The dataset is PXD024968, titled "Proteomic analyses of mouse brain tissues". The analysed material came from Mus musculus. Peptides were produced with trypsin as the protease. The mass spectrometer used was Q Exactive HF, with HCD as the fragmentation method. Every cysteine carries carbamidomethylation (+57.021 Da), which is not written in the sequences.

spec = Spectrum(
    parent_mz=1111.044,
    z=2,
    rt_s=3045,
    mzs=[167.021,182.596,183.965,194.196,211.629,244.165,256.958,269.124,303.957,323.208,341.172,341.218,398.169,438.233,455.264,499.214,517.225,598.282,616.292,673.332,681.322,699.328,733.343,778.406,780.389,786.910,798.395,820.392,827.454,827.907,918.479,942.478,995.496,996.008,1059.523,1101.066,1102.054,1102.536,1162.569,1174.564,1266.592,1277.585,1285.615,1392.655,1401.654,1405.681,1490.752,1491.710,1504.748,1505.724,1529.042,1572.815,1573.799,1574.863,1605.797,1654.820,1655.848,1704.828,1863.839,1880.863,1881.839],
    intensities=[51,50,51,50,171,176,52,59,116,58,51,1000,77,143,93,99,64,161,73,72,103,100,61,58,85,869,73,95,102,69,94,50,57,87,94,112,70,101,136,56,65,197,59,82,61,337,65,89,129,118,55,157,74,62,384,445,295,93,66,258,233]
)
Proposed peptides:
1) TEGGATVTVKDDQVFSMNPPK [confident, 99%]
Modified residues: none
Formula: C95H153N25O34S
Calculated monoisotopic mass: 2220.0732 Da
Explained intensity: 50%
Taxon: Mus musculus
Residues the ladder does not order: T1-E2, G3-T6, Q13-V14, S16-M17, P20-K21
Fragment annotation: 244.165: y(2); 323.208: y(3)-H2O; 341.218: y(3); 398.169: b(5)-H2O; 438.233: y(4)-NH3; 455.264: y(4); 499.214: b(6)-H2O; 517.225: b(6); 598.282: b(7)-H2O; 616.292: b(7); 673.332: y(6); 699.328: b(8)-H2O; 798.395: b(9)-H2O; 820.392: y(7); 996.008: y(19)^2; 1059.523: b(11); 1102.054: precursor-H2O^2; 1102.536: precursor-NH3^2; 1162.569: y(10); 1174.564: b(12); 1277.585: y(11); 1405.681: y(12); 1504.748: y(13); 1605.797: y(14); 1863.839: b(18)-NH3; 1880.863: b(18)